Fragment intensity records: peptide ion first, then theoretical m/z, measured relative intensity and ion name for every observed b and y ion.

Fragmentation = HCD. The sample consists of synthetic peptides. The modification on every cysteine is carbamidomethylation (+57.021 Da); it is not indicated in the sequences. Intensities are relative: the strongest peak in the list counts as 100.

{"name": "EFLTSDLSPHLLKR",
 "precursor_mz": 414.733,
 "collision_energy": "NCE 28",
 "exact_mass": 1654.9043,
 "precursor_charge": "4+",
 "ions": [[175.119, 11, "y1+"], [255.169, 4, "y6+++"], [265.195, 1, "y4++"], [277.118, 12, "b2+"], [284.180, 2, "y7+++"], [303.214, 4, "y2+"], [321.875, 2, "y8+++"], [333.724, 69, "y5++"], [382.250, 100, "y6++"], [390.202, 6, "b3+"], [416.298, 16, "y3+"], [422.910, 2, "y11+++"], [425.767, 65, "y7++"], [482.309, 35, "y8++"], [491.250, 5, "b4+"], [529.382, 29, "y4+"], [539.822, 36, "y9++"], [583.338, 32, "y10++"], [633.862, 8, "y11++"], [666.441, 14, "y5+"], [693.309, 5, "b6+"], [763.494, 19, "y6+"], [850.526, 5, "y7+"]]}

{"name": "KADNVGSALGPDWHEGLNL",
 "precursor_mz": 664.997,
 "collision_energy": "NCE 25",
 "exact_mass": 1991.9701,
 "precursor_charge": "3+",
 "ions": [[132.102, 51, "y1+"], [246.145, 22, "y2+"], [336.669, 6, "b7++"], [372.188, 18, "b8++"], [428.730, 10, "b9++"], [457.241, 9, "b10++"], [540.759, 67, "y9++"], [569.270, 53, "y10++"], [625.812, 10, "y11++"], [672.331, 13, "b7+"], [743.368, 100, "b8+"], [856.452, 55, "b9+"], [874.424, 53, "b17++"], [913.474, 39, "b10+"], [931.445, 68, "b18++"], [932.945, 27, "y18++"], [1080.511, 40, "y9+"], [1137.532, 38, "y10+"]]}

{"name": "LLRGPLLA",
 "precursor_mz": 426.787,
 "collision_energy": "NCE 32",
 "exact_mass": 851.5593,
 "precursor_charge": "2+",
 "ions": [[203.139, 14, "y2+"], [227.175, 2, "b2+"], [269.179, 4, "b5++"], [325.721, 3, "b6++"], [383.277, 6, "b3+"], [440.298, 3, "b4+"], [537.351, 15, "b5+"], [626.398, 7, "y6+"], [650.435, 100, "b6+"], [739.482, 3, "y7+"], [763.519, 10, "b7+"]]}

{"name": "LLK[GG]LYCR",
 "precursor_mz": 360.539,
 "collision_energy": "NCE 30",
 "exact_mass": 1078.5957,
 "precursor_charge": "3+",
 "ions": [[175.119, 20, "y1+"], [227.175, 16, "b2+"], [235.160, 2, "b3++"], [335.150, 44, "y2+"], [427.221, 7, "y5++"], [469.313, 11, "b3+"], [498.213, 98, "y3+"], [611.297, 100, "y4+"], [853.435, 7, "y5+"]]}

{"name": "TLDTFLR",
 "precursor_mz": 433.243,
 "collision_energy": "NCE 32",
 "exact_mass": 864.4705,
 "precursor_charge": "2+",
 "ions": [[175.119, 14, "y1+"], [215.139, 12, "b2+"], [288.203, 3, "y2+"], [330.166, 2, "b3+"], [435.271, 6, "y3+"], [536.319, 38, "y4+"], [651.346, 100, "y5+"], [764.430, 9, "y6+"]]}

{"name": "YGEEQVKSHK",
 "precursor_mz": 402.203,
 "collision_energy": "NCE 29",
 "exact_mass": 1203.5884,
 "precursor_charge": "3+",
 "ions": [[147.113, 16, "y1+"], [221.092, 7, "b2+"], [284.172, 7, "y2+"], [299.687, 1, "y5++"], [350.135, 1, "b3+"], [363.716, 3, "y6++"], [371.204, 16, "y3+"], [428.238, 17, "y7++"], [492.759, 8, "y8++"], [499.299, 15, "y4+"], [521.270, 100, "y9++"], [598.367, 12, "y5+"], [726.426, 9, "y6+"], [855.468, 8, "y7+"]]}

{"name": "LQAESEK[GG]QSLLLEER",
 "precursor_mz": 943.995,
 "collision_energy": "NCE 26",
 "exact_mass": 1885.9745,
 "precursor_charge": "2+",
 "ions": [[175.119, 18, "y1+"], [242.150, 62, "b2+"], [304.162, 35, "y2+"], [313.187, 32, "b3+"], [433.204, 63, "y3+"], [442.230, 27, "b4+"], [529.262, 7, "b5+"], [546.288, 71, "y4+"], [615.346, 4, "y9++"], [658.304, 14, "b6+"], [659.372, 55, "y5+"], [671.354, 3, "b11++"], [723.383, 20, "y11++"], [772.456, 25, "y6+"], [787.905, 19, "y12++"], [823.423, 100, "y13++"], [859.488, 68, "y7+"], [887.453, 54, "y14++"], [900.442, 35, "b7+"], [987.547, 68, "y8+"], [1028.501, 25, "b8+"], [1115.533, 13, "b9+"], [1228.617, 20, "b10+"], [1229.685, 56, "y9+"], [1341.701, 27, "b11+"], [1358.727, 27, "y10+"], [1445.759, 61, "y11+"], [1454.785, 21, "b12+"], [1574.802, 19, "y12+"], [1583.828, 9, "b13+"], [1645.839, 32, "y13+"]]}

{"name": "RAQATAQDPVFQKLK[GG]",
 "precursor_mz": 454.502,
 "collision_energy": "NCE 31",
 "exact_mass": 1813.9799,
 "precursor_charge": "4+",
 "ions": [[178.606, 8, "b3++"], [228.146, 17, "b2+"], [261.156, 46, "y1+"], [264.648, 23, "b5++"], [356.204, 69, "b3+"], [374.240, 28, "y2+"], [389.235, 11, "y5++"], [421.709, 11, "b8++"], [427.241, 81, "b4+"], [470.236, 6, "b9++"], [487.295, 49, "y7++"], [502.335, 43, "y3+"], [528.289, 79, "b5+"], [544.809, 6, "y8++"], [593.304, 6, "b11++"], [599.326, 72, "b6+"], [630.393, 29, "y4+"], [727.385, 13, "b7+"], [777.462, 100, "y5+"], [842.411, 28, "b8+"], [876.530, 19, "y6+"], [973.583, 28, "y7+"]]}

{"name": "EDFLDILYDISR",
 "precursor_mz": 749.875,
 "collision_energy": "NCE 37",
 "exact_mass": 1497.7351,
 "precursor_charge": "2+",
 "ions": [[175.119, 19, "y1+"], [245.077, 68, "b2+"], [375.235, 44, "y3+"], [392.145, 13, "b3+"], [490.262, 21, "y4+"], [653.325, 42, "y5+"], [766.409, 68, "y6+"], [879.493, 59, "y7+"], [994.520, 100, "y8+"], [1107.604, 17, "y9+"]]}

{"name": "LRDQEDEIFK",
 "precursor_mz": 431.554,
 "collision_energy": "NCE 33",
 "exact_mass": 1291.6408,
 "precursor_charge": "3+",
 "ions": [[147.113, 68, "y1+"], [193.113, 2, "b3++"], [257.143, 3, "b4++"], [270.192, 18, "b2+"], [294.181, 100, "y2+"], [385.219, 50, "b3+"], [407.265, 22, "y3+"], [513.278, 56, "b4+"], [536.308, 20, "y4+"], [590.286, 4, "y9++"], [642.321, 15, "b5+"], [651.335, 26, "y5+"], [757.348, 18, "b6+"], [780.377, 4, "y6+"], [886.390, 15, "b7+"]]}